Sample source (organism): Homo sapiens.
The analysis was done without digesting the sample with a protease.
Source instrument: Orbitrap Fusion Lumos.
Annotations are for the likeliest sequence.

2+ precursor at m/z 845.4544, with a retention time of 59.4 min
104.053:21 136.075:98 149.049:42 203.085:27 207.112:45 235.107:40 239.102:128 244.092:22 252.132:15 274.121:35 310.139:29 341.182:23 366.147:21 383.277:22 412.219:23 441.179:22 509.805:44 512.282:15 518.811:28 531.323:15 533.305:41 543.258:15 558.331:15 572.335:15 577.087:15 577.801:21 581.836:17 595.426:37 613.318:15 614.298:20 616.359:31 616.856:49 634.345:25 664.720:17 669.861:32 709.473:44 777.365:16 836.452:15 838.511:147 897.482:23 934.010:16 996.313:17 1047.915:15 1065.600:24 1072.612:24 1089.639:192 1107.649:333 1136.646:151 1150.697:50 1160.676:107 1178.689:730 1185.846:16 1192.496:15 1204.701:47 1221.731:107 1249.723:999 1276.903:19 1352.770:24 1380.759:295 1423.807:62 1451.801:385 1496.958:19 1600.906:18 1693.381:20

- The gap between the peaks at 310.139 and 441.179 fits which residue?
  A gap of 131.040 fits methionine (M), residue mass 131.040.

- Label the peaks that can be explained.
  239.102 (y2), 310.139 (y3), 441.179 (y4), 383.277 (b3), 595.426 (b5), 709.473 (b6), 838.511 (b7), 518.811 (b9^2+), 1107.649 (b10), 1178.689 (b11), 1249.723 (b12), 1380.759 (b13), 1451.801 (b14), 509.805 (b9-H2O^2+), 1089.639 (b10-H2O), 1160.676 (b11-H2O), 616.359 (b12-H2O^2+), 616.856 (b12-NH3^2+), 1150.697 (a11), 1221.731 (a12), 1352.770 (a13), 1423.807 (a14), 836.452 (precursor-H2O^2+), 203.085 (internal AM), 207.112 (internal AY-CO), 235.107 (internal AY), 244.092 (internal NE), 274.121 (internal AAM), 341.182 (internal PTAA), 366.147 (internal MAY), 412.219 (internal PTAAA), 543.258 (internal PTAAAM), 104.053 (imm(M)), 136.075 (imm(Y))

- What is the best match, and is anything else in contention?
  ILRVINEPTAAAMAYG - very strong, 99%

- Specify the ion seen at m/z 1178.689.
  m/z 1178.689, ion b11, the first 11 residues (ILRVINEPTAA), charge 1+.

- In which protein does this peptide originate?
  Heat shock 70 kDa protein 13 (HSPA13, P48723), residues 197 to 212.